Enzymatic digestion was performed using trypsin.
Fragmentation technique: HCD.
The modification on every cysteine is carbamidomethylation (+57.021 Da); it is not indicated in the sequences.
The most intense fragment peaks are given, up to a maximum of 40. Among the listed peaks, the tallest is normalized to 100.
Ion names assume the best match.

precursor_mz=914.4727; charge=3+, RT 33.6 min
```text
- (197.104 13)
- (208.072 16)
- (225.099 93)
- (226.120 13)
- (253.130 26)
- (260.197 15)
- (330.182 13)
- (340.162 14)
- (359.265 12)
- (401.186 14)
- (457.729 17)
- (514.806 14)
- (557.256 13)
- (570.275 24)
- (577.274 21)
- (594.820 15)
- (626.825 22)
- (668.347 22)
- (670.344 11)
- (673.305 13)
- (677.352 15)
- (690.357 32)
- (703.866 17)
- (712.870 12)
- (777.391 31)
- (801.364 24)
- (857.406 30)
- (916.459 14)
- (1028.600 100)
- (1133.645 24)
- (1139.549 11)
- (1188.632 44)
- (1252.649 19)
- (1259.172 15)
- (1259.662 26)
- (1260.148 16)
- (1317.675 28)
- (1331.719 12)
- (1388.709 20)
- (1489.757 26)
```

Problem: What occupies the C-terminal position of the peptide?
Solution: K = lysine.

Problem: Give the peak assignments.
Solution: 197.104 -> a_2, 225.099 -> b_2, 226.120 -> internal PAG, 260.197 -> y_2, 359.265 -> y_3, 401.186 -> b_7(2+), 457.729 -> b_8(2+), 514.806 -> y_9(2+), 557.256 -> internal PTQTE, 577.274 -> internal PVDHQ, 594.820 -> y_10(2+), 626.825 -> b_12(2+), 668.347 -> b_13-18(2+), 670.344 -> internal PTQTEI, 673.305 -> b_6, 677.352 -> b_13(2+), 690.357 -> internal PVDHQL, 703.866 -> b_14-18(2+), 712.870 -> b_14(2+), 777.391 -> b_15(2+), 801.364 -> b_7, 857.406 -> b_16(2+), 1028.600 -> y_9, 1188.632 -> y_10, 1252.649 -> b_12, 1317.675 -> y_11, 1388.709 -> y_12, 1489.757 -> y_13

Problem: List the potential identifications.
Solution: SHPVDHQLPAGITAECPTQTEIVLK
Confidence: 99%